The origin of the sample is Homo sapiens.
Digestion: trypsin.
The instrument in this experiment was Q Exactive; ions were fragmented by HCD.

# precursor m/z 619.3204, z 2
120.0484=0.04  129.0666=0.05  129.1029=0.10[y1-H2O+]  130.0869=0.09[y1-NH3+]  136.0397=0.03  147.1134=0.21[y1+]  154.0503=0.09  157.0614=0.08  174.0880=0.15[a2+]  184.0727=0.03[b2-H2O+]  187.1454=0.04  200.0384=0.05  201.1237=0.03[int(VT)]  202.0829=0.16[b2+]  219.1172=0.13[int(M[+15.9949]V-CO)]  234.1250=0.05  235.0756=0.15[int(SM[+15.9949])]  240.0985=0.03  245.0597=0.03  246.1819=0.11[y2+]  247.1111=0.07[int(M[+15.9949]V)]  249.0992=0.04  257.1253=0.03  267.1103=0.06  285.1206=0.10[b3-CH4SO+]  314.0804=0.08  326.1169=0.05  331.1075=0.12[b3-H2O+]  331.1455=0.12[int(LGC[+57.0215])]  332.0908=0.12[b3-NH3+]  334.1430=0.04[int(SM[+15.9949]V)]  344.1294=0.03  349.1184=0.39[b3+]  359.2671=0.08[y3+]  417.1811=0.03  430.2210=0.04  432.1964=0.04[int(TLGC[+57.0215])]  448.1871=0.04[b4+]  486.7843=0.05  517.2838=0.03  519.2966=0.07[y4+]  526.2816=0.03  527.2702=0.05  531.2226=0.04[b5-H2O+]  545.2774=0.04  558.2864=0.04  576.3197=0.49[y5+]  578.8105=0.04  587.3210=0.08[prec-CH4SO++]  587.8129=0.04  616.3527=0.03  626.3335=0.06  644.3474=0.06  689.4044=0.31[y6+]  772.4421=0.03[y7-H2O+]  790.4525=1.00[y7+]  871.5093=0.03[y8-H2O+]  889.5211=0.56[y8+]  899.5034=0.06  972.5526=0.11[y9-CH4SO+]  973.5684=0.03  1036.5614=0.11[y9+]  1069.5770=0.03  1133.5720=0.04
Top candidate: NSM[+15.9949]VTLGC[+57.0215]LVK
Certainty: 0.99
PTMs: oxidation on M3 and carbamidomethylation on C8 | Formula: C51H92N14O17S2 | Monoisotopic mass: 1236.6206 Da | Precursor mass error: +4.5 ppm | Cleavages seen: 9 of 10 | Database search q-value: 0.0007 | Measured neutral mass: 1236.626 Da | Residues the ladder does not order: N1-S2